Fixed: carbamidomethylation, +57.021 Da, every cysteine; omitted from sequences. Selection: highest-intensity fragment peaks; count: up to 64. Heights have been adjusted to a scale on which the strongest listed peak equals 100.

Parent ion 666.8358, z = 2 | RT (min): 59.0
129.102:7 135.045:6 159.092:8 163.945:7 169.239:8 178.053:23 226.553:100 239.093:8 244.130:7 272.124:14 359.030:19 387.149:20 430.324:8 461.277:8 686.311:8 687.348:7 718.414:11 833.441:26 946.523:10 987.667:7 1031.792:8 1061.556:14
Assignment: DGVDIDGSLTNVK
Assignment confidence: 90%
Molecular formula: C55H93N15O23; Error: +0.1 ppm; Bonds covered: 5 of 12; Protein: Uncharacterized protein (CBS1_07155, A0AAE5XCQ6); Taxon: Fervidobacterium changbaicum; Neutral mass: 1331.657 Da
Fragment ions: y1-H2O 129.102, a3 244.130, b3 272.124, b4 387.149, y4 461.277, y7 718.414, y8 833.441, y9 946.523, y10 1061.556

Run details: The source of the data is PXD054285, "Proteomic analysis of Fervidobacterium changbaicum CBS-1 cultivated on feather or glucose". Sample: Fervidobacterium changbaicum. Sample conditions: strain: CBS-1; genome: CP026721. Protein digestion was performed with trypsin. What were the spectra measured on? Orbitrap Exploris 480.